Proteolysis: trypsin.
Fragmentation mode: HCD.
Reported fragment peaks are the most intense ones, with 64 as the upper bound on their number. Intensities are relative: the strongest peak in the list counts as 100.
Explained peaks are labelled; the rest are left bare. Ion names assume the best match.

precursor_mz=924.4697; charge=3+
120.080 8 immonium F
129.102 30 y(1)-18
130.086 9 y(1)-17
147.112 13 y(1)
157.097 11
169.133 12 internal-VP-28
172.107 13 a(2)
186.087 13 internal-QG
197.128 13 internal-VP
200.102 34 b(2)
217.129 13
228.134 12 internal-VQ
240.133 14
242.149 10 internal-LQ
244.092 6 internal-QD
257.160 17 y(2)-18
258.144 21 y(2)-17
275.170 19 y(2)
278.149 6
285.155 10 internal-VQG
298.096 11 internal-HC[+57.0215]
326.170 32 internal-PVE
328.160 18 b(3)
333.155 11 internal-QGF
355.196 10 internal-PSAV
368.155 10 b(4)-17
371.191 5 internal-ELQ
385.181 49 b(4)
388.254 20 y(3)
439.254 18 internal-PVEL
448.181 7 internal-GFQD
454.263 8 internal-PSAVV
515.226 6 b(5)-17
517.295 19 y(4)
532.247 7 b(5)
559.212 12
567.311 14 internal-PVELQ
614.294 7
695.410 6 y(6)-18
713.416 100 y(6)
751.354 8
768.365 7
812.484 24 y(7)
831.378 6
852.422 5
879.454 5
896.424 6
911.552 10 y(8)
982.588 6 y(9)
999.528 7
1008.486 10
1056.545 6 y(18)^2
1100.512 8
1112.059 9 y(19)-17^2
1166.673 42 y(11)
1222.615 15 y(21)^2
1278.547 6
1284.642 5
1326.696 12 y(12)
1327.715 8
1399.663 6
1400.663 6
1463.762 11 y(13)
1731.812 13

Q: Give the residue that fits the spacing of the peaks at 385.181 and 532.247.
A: Gap of 147.066 observed, consistent with residue mass 147.068 for phenylalanine (F).

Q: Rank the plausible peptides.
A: [+43.0058]-GVQGFQDYIEKHC[+57.0215]PSAVVPVELQK - 0.99

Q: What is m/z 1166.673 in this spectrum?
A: At m/z 1166.673 the ion is y(11), which denotes the last 11 residues (PSAVVPVELQK), charge 1+.

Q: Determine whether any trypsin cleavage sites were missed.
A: No cut occurred after K11, so the count is 1.